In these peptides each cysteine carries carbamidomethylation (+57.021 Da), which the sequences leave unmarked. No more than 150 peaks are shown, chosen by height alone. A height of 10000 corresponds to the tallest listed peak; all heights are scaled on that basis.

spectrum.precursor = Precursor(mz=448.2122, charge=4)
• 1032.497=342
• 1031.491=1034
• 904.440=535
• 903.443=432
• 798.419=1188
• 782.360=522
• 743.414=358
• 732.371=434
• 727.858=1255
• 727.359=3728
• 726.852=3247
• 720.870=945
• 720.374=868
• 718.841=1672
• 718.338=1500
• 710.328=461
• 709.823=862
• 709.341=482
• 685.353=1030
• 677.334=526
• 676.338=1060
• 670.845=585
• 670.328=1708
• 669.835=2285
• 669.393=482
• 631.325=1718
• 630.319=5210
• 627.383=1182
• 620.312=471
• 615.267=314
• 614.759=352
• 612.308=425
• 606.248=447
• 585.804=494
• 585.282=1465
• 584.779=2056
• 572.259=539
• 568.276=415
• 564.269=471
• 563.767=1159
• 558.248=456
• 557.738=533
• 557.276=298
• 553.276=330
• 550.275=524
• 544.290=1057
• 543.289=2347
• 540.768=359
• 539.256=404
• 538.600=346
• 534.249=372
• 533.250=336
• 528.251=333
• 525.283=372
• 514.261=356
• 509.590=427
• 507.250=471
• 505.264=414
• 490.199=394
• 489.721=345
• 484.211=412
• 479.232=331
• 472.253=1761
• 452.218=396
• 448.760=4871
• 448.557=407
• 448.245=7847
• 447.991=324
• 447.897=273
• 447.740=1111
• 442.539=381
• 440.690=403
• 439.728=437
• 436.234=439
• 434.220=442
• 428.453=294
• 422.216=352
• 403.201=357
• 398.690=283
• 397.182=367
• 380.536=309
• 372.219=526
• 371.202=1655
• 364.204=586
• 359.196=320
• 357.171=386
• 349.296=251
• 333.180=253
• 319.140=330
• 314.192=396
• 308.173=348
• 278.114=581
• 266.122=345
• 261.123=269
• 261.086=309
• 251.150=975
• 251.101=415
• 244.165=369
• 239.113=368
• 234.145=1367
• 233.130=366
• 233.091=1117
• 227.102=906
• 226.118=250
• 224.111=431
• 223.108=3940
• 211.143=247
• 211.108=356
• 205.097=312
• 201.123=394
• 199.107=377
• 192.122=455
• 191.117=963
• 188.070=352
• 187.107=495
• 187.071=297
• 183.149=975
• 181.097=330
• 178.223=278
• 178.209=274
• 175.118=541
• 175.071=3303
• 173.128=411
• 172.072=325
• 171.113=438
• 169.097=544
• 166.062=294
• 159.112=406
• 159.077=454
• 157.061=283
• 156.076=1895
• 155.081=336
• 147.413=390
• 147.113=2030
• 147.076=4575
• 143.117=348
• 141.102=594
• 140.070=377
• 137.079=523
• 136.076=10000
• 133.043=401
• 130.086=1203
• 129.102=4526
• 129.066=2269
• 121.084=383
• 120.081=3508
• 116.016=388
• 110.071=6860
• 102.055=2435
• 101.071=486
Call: SSYNGLHQCLSATHSK - 99%
Modified residues: only the fixed ones | Formula: C74H116N24O26S | Calculated monoisotopic mass: 1788.8213 Da | Matched intensity: 57% | Bond coverage: 14 of 15 | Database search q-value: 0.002 | Order not fixed by the main ion series: G5-L6
Identified fragments:
101.071,immonium Q
110.071,immonium H
129.102,y1-H2O
130.086,y1-NH3
133.043,immonium C(cam)
136.076,immonium Y
137.079,immonium Y iso1
143.117,GL-CO internal
147.076,a2
147.113,y1
157.061,b2-H2O
159.077,SA internal
171.113,GL internal
172.072,NG internal
173.128,LS-CO internal
175.071,b2
201.123,LS internal
223.108,SY-CO internal
224.111,SY-CO internal iso1
233.091,SY-H2O internal
234.145,y2
239.113,TH internal
251.101,SY internal
251.150,LH internal
266.122,HQ internal
278.114,YN internal
308.173,GLH internal
371.202,y3
397.182,SATH internal
422.216,NGLH internal
436.234,GLHQ internal
452.218,y8 2+
472.253,y4
507.250,y9-H2O 2+
525.283,y5-H2O
539.256,y14 3+
543.289,y5
544.290,y5 iso1
568.276,y15 3+
572.259,b10-NH3 2+
584.779,y10 2+
585.282,y10 2+ iso1
612.308,y6-H2O
630.319,y6
631.325,y6 iso1
669.835,y12 2+
670.328,y12 2+ iso1
718.338,y13-NH3 2+
718.841,y13-NH3 2+ iso1
726.852,y13 2+
727.359,y13 2+ iso1
727.858,y13 2+ iso2
743.414,y7
903.443,y8
1031.491,y9
1032.497,y9 iso1

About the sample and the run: Sample conditions: run type: standard; material: synthetic tryptic peptide pool. The instrument was Orbitrap Fusion ETD, and the fragmentation method was HCD. No biological sample was used; the peptides were synthesised.